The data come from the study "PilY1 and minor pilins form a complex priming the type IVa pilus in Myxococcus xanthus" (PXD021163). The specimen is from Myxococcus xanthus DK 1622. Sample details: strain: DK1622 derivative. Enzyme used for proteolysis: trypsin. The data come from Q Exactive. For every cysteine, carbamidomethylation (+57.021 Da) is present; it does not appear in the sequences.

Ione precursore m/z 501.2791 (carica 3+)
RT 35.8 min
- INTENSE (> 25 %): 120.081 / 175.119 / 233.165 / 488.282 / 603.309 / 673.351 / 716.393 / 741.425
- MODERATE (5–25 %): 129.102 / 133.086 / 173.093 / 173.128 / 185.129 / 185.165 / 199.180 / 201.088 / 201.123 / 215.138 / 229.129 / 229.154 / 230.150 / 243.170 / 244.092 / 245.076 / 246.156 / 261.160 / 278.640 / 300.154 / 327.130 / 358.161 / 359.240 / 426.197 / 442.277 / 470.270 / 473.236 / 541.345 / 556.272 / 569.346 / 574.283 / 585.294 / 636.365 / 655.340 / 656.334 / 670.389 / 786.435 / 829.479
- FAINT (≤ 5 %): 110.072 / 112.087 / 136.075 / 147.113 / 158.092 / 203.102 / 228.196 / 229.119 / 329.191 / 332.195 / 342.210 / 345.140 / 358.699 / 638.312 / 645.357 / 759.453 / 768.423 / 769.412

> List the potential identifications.
TKNETVILDEIAR (confidence 98%)

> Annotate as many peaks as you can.
175.119 y1
246.156 y2
359.240 y3
488.282 y4
603.309 y5
716.393 y6
358.699 y6(2+)
829.479 y7
230.150 b2
473.236 b4
574.283 b5
673.351 b6
786.435 b7
158.092 y1-17
229.129 y2-17
342.210 y3-17
470.270 y4-18
585.294 y5-18
556.272 b5-18
278.640 b5-18(2+)
655.340 b6-18
768.423 b7-18
769.412 b7-17
645.357 a6
173.128 internal TV-28
185.129 internal IA
201.123 internal TV
229.119 internal LD
244.092 internal NE
245.076 internal DE
327.130 internal NET-18
345.140 internal NET
358.161 internal LDE
112.087 immonium R-17
Probably mixed in: FIAEVIRPG (2+), giving y2 173.093, b2 261.160, y3 329.191, b3 332.195, y4 442.277, y5 541.345, y6 670.389, y7 741.425